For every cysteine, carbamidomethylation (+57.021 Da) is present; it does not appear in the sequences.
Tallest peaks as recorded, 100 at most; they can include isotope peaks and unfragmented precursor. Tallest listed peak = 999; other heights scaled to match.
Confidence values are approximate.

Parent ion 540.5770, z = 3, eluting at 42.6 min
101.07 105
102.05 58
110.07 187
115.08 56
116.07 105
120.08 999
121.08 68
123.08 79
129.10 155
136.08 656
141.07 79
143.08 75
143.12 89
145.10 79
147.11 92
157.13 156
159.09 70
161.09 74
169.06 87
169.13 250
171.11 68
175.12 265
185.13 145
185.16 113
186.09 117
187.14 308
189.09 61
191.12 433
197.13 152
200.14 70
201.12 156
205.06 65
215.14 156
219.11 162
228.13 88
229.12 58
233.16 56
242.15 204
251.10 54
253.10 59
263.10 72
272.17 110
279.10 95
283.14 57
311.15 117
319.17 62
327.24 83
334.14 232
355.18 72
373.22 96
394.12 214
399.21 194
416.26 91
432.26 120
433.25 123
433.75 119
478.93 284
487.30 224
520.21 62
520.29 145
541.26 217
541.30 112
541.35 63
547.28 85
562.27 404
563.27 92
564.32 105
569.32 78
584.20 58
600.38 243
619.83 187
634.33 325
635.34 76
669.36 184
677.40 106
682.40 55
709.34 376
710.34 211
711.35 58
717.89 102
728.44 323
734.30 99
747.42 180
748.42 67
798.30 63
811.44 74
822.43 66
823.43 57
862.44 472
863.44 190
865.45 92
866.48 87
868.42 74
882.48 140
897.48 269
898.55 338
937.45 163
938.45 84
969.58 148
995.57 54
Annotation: [(175.12, "y1+ +R"), (399.21, "y3+ +SH"), (562.27, "y4+ +Y"), (709.34, "y5+ +F"), (355.18, "y5++"), (822.43, "y6+ +I"), (937.45, "y7+ +D"), (205.06, "b2+ +M(ox)G"), (584.20, "b5+ +TDY"), (798.30, "b7+ +VD"), (141.07, "b2-CH4SO+"), (520.21, "b5-CH4SO+"), (734.30, "b7-CH4SO+"), (110.07, "immonium H"), (120.08, "immonium F"), (136.08, "immonium Y"), (121.08, "immonium F isotope"), (563.27, "y4+ isotope"), (710.34, "y5+ isotope"), (711.35, "y5+ 2nd isotope"), (823.43, "y6+ isotope"), (938.45, "y7+ isotope")]
Assignment: M(ox)GTDYVDIFYSHR - very high
Calculated mass: 1618.7086 Da
Explained intensity: 29%
Precursor neutral mass: 1618.709 Da
Order taken from the database: M1-G2, T3-Y5, S11-H12

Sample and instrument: The proteins had been digested by trypsin. Instrument: Orbitrap Exploris 480, HCD.